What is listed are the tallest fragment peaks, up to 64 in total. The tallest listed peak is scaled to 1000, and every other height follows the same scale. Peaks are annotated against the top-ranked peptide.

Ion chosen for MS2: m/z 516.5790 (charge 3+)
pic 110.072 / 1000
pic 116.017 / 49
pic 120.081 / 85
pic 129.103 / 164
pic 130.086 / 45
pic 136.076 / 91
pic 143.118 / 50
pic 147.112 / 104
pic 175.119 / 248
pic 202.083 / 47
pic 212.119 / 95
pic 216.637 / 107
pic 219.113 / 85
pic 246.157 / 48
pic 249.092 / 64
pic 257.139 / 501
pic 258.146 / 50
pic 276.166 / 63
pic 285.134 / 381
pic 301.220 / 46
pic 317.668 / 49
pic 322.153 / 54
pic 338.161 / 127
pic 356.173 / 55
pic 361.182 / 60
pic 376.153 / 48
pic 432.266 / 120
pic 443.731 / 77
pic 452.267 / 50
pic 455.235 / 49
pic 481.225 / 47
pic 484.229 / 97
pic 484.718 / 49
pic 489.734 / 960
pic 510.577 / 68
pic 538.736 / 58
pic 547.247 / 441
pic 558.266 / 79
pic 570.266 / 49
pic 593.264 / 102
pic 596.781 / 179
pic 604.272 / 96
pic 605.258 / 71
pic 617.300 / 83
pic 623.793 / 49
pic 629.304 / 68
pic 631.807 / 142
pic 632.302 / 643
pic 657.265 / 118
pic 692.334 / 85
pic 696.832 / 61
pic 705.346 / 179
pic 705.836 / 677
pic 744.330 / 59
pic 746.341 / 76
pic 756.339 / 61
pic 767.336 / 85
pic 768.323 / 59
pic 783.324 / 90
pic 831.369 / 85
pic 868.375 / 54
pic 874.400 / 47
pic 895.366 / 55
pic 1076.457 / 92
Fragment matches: 175.119 = y(1)+ +R, 276.166 = y(2)+ +T, 432.266 = y(3)+ +R, 216.637 = y(3)++, 317.668 = y(5)++ +SD, 489.734 = y(8)++ +SQE, 547.247 = y(9)++ +N(deam), 596.781 = y(10)++ +V, 632.302 = y(11)++ +A, 705.836 = y(12)++ +F, 285.134 = b(2)+ +HF, 356.173 = b(3)+ +A, 455.235 = b(4)+ +V, 570.266 = b(5)+ +N(deam), 617.300 = y(5)-NH3+, 746.341 = y(6)-NH3+, 874.400 = y(7)-NH3+, 481.225 = y(8)-NH3++, 1076.457 = y(9)-NH3+, 538.736 = y(9)-NH3++, 623.793 = y(11)-NH3++, 696.832 = y(12)-H2O++, 338.161 = b(3)-H2O+, 767.336 = b(7)-H2O+, 768.323 = b(7)-NH3+, 257.139 = a(2)+, 510.577 = precursor-H2O+++, 219.113 = internal FA, 110.072 = H immonium, 120.081 = F immonium
Interpretation: HFAVN(deam)SQESDRTR (near certain, 99%)
Modified residues: deamidation on N5
Calculated mass: 1546.7124 Da
Precursor mass error: +1.8 ppm
Explained intensity: 71%
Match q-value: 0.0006
Protein match: Exo-1,4-beta glucosidase (PBR_0352, D8DY03)
Stretches of unproven order: S6-E8, S9-D10

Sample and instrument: The sample under study is from Segatella baroniae B14. Experimental condition: strain: B14; material: cells; medium: M2-B. The digestion used trypsin. Mass spectrometer: Q Exactive HF. Fragmentation method: HCD.